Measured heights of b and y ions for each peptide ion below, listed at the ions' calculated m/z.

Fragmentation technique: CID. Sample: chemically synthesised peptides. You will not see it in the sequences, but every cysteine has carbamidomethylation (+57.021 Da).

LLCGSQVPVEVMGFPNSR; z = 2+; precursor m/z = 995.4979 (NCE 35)
1. 387.206 / 10 "b3"
2. 473.247 / 230 "y4"
3. 531.260 / 20 "b5"
4. 620.315 / 40 "y5"
5. 659.318 / 50 "b6"
6. 677.337 / 160 "y6"
7. 730.372 / 40 "y13^2"
8. 758.387 / 280 "b7"
9. 773.888 / 20 "y14^2"
10. 802.398 / 10 "y15^2"
11. 808.377 / 150 "y7"
12. 855.439 / 30 "b8"
13. 882.414 / 110 "y16^2"
14. 907.445 / 70 "y8"
15. 938.956 / 20 "y17^2"
16. 954.508 / 70 "b9"
17. 1036.488 / 70 "y9"
18. 1083.550 / 40 "b10"
19. 1135.556 / 20 "y10"
20. 1182.619 / 70 "b11"
21. 1232.609 / 1000 "y11"
22. 1313.659 / 60 "b12"
23. 1331.678 / 120 "y12"
24. 1370.681 / 30 "b13"
25. 1459.736 / 40 "y13"
26. 1517.749 / 180 "b14"
27. 1546.768 / 20 "y14"
28. 1603.790 / 30 "y15"
29. 1815.877 / 20 "b17"

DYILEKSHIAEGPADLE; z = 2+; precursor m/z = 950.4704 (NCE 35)
1. 279.098 / 60 "b2"
2. 392.182 / 140 "b3"
3. 493.751 / 10 "b8^2"
4. 505.266 / 80 "b4"
5. 526.256 / 20 "y10^2"
6. 544.261 / 150 "y5"
7. 601.283 / 420 "y6"
8. 634.308 / 100 "b5"
9. 650.333 / 30 "b11^2"
10. 678.843 / 30 "b12^2"
11. 698.341 / 30 "y13^2"
12. 727.370 / 20 "b13^2"
13. 730.325 / 170 "y7"
14. 754.883 / 70 "y14^2"
15. 762.403 / 110 "b6"
16. 801.362 / 390 "y8"
17. 811.425 / 200 "y15^2"
18. 820.402 / 1000 "b15^2"
19. 849.435 / 90 "b7"
20. 876.944 / 540 "b16^2"
21. 892.957 / 140 "y16^2"
22. 914.447 / 130 "y9"
23. 986.494 / 120 "b8"
24. 1051.505 / 100 "y10"
25. 1099.578 / 540 "b9"
26. 1138.537 / 130 "y11"
27. 1170.615 / 370 "b10"
28. 1266.632 / 140 "y12"
29. 1299.658 / 580 "b11"
30. 1356.679 / 160 "b12"
31. 1395.675 / 90 "y13"
32. 1508.759 / 50 "y14"
33. 1524.769 / 10 "b14"

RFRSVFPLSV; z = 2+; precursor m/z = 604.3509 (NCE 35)
1. 205.118 / 115 "y2"
2. 318.202 / 23 "y3"
3. 323.693 / 34 "b5^2"
4. 397.227 / 425 "b6^2"
5. 415.255 / 483 "y4"
6. 445.753 / 414 "b7^2"
7. 460.278 / 46 "b3"
8. 502.295 / 862 "b8^2"
9. 526.300 / 34 "y9^2"
10. 545.811 / 1000 "b9^2"
11. 547.310 / 69 "b4"
12. 562.324 / 195 "y5"
13. 646.378 / 103 "b5"
14. 748.424 / 92 "y7"
15. 793.447 / 264 "b6"
16. 890.500 / 23 "b7"
17. 1003.584 / 57 "b8"
18. 1051.594 / 57 "y9"
19. 1090.616 / 11 "b9"

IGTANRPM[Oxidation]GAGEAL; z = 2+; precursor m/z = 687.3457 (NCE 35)
1. 203.139 / 20 "y2"
2. 272.160 / 10 "b3"
3. 343.198 / 20 "b4"
4. 389.203 / 40 "y4"
5. 457.241 / 20 "b5"
6. 493.248 / 50 "b10^2"
7. 517.262 / 50 "y6"
8. 521.759 / 30 "b11^2"
9. 551.769 / 20 "y11^2"
10. 586.280 / 620 "b12^2"
11. 602.293 / 90 "y12^2"
12. 613.342 / 880 "b6"
13. 621.798 / 1000 "b13^2"
14. 630.804 / 110 "y13^2"
15. 664.297 / 40 "y7"
16. 761.350 / 240 "y8"
17. 857.430 / 130 "b8"
18. 914.451 / 40 "b9"
19. 917.451 / 80 "y9"
20. 985.488 / 260 "b10"
21. 1031.494 / 100 "y10"
22. 1042.510 / 50 "b11"
23. 1102.531 / 30 "y11"
24. 1171.552 / 60 "b12"

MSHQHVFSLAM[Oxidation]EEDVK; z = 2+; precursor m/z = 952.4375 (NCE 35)
1. 356.139 / 79 "b3"
2. 361.208 / 53 "y3"
3. 484.197 / 132 "b4"
4. 490.251 / 79 "y4"
5. 592.779 / 53 "y10^2"
6. 619.293 / 53 "y5"
7. 621.256 / 211 "b5"
8. 643.294 / 53 "b11^2"
9. 707.816 / 26 "b12^2"
10. 720.325 / 710 "b6"
11. 766.329 / 316 "y6"
12. 774.872 / 53 "y13^2"
13. 829.851 / 737 "b14^2"
14. 837.366 / 421 "y7"
15. 843.401 / 790 "y14^2"
16. 867.393 / 395 "b7"
17. 879.385 / 553 "b15^2"
18. 886.917 / 105 "y15^2"
19. 1037.482 / 526 "y9"
20. 1067.509 / 263 "b9"
21. 1138.546 / 158 "b10"
22. 1184.550 / 1000 "y10"
23. 1283.619 / 474 "y11"
24. 1285.582 / 105 "b11"
25. 1414.624 / 184 "b12"
26. 1420.678 / 579 "y12"
27. 1543.667 / 132 "b13"
28. 1548.736 / 105 "y13"
29. 1658.694 / 421 "b14"
30. 1757.762 / 26 "b15"

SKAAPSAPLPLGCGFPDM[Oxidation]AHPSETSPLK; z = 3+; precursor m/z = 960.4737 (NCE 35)
1. 357.250 / 20 "y3"
2. 358.208 / 90 "b4"
3. 498.261 / 20 "y9^2"
4. 533.780 / 10 "y10^2"
5. 542.293 / 20 "b6"
6. 545.329 / 40 "y5"
7. 607.298 / 70 "y11^2"
8. 613.330 / 80 "b7"
9. 625.832 / 20 "b13^2"
10. 654.342 / 10 "b14^2"
11. 674.372 / 20 "y6"
12. 710.383 / 20 "b8"
13. 713.338 / 210 "y13^2"
14. 727.877 / 50 "b15^2"
15. 761.404 / 30 "y7"
16. 786.872 / 20 "y14^2"
17. 815.383 / 40 "y15^2"
18. 823.467 / 110 "b9"
19. 858.457 / 300 "y8"
20. 895.398 / 40 "y16^2"
21. 907.434 / 40 "b18^2"
22. 920.520 / 20 "b10"
23. 923.909 / 90 "y17^2"
24. 942.953 / 110 "b19^2"
25. 980.451 / 30 "y18^2"
26. 995.516 / 80 "y9"
27. 1011.482 / 180 "b20^2"
28. 1028.977 / 230 "y19^2"
29. 1033.604 / 50 "b11"
30. 1060.009 / 20 "b21^2"
31. 1066.553 / 40 "y10"
32. 1085.519 / 20 "y20^2"
33. 1090.625 / 20 "b12"
34. 1103.525 / 40 "b22^2"
35. 1134.045 / 560 "y21^2"
36. 1168.046 / 40 "b23^2"
37. 1169.564 / 100 "y22^2"
38. 1213.588 / 110 "y11"
39. 1218.570 / 40 "b24^2"
40. 1250.656 / 30 "b13"
41. 1261.606 / 1000 "y24^2"
42. 1297.125 / 110 "y25^2"
43. 1307.678 / 30 "b14"
44. 1310.612 / 30 "b26^2"
45. 1328.615 / 10 "y12"
46. 1332.643 / 180 "y26^2"
47. 1367.154 / 80 "b27^2"
48. 1425.668 / 120 "y13"
49. 1454.746 / 90 "b15"
50. 1629.758 / 10 "y15"
51. 1666.826 / 30 "b17"

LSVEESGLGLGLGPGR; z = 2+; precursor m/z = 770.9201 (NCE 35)
1. 329.193 / 200 "y3"
2. 386.215 / 640 "y4"
3. 429.234 / 50 "b4"
4. 499.299 / 220 "y5"
5. 556.320 / 1000 "y6"
6. 558.277 / 70 "b5"
7. 621.328 / 50 "y13^2"
8. 645.309 / 50 "b6"
9. 669.404 / 260 "y7"
10. 670.862 / 160 "y14^2"
11. 702.330 / 50 "b7"
12. 714.378 / 50 "y15^2"
13. 726.426 / 940 "y8"
14. 815.415 / 190 "b8"
15. 839.510 / 160 "y9"
16. 872.436 / 130 "b9"
17. 896.531 / 360 "y10"
18. 983.563 / 400 "y11"
19. 985.520 / 330 "b10"
20. 1042.542 / 150 "b11"
21. 1112.606 / 230 "y12"
22. 1155.626 / 350 "b12"
23. 1212.647 / 170 "b13"
24. 1241.648 / 120 "y13"
25. 1340.717 / 20 "y14"
26. 1366.721 / 30 "b15"

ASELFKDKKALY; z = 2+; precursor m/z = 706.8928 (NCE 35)
1. 288.119 / 50 "b3"
2. 295.165 / 40 "y2"
3. 401.203 / 50 "b4"
4. 494.297 / 170 "y4"
5. 506.795 / 30 "y8^2"
6. 524.295 / 70 "b9^2"
7. 548.271 / 40 "b5"
8. 559.814 / 130 "b10^2"
9. 563.337 / 120 "y9^2"
10. 616.356 / 1000 "b11^2"
11. 622.392 / 130 "y5"
12. 627.858 / 50 "y10^2"
13. 671.374 / 40 "y11^2"
14. 676.366 / 30 "b6"
15. 737.419 / 80 "y6"
16. 791.393 / 160 "b7"
17. 865.514 / 130 "y7"
18. 919.488 / 70 "b8"
19. 1012.583 / 100 "y8"
20. 1047.583 / 90 "b9"
21. 1118.620 / 60 "b10"
22. 1125.667 / 20 "y9"

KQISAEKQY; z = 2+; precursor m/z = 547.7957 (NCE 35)
1. 182.081 / 30 "y1"
2. 257.161 / 60 "b2"
3. 310.140 / 170 "y2"
4. 329.182 / 10 "b6^2"
5. 370.245 / 170 "b3"
6. 393.229 / 30 "b7^2"
7. 419.719 / 20 "y7^2"
8. 438.235 / 220 "y3"
9. 457.277 / 570 "b4"
10. 483.748 / 50 "y8^2"
11. 528.314 / 100 "b5"
12. 567.277 / 70 "y4"
13. 638.314 / 80 "y5"
14. 657.357 / 380 "b6"
15. 725.346 / 320 "y6"
16. 785.452 / 1000 "b7"
17. 838.430 / 410 "y7"
18. 913.510 / 30 "b8"
19. 966.489 / 310 "y8"